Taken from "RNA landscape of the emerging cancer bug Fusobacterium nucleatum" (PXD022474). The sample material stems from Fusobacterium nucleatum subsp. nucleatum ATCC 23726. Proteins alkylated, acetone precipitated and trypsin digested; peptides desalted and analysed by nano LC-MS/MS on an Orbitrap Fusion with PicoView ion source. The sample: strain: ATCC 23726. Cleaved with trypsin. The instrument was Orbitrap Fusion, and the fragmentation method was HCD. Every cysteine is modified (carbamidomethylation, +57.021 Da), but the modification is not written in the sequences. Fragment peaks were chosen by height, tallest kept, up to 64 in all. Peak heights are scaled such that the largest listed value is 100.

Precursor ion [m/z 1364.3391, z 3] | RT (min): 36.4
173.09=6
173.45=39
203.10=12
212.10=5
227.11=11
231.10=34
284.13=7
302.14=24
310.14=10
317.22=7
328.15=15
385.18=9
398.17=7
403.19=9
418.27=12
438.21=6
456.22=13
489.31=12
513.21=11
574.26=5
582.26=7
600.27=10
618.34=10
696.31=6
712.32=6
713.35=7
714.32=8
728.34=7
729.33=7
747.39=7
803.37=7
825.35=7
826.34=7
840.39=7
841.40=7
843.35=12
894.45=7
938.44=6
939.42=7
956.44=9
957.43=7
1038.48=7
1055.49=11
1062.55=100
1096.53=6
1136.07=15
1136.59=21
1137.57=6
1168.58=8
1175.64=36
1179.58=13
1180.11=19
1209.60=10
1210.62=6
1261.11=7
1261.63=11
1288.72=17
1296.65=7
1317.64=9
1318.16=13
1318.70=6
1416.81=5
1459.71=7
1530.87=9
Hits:
1) TEATPETQGSNELVIYSPNADDEVNKIIPAFEEATGIK (fairly high)
Elemental formula: C178H280N44O66
Calculated monoisotopic mass: 4089.9906 Da
Explained intensity: 55%
Bonds covered: 17 of 37
Species: Fusobacterium nucleatum
Peak identities: int. AT (173.09), a2 (203.10), int. PN (212.10), int. PE (227.11), b2 (231.10), b3-H2O (284.13), b3 (302.14), int. TPE-H2O (310.14), y3 (317.22), int. TPE (328.15), b4-H2O (385.18), b4 (403.19), y4 (418.27), y5 (489.31), int. PAFEE (574.26), y6 (618.34), b7-H2O (712.32), y7 (747.39), b8-H2O (840.39), y8 (894.45), y10 (1062.55), y21++ (1136.07), y11 (1175.64), y22++ (1179.58), y23++ (1261.11), y12 (1288.72), y13 (1416.81), y14 (1530.87)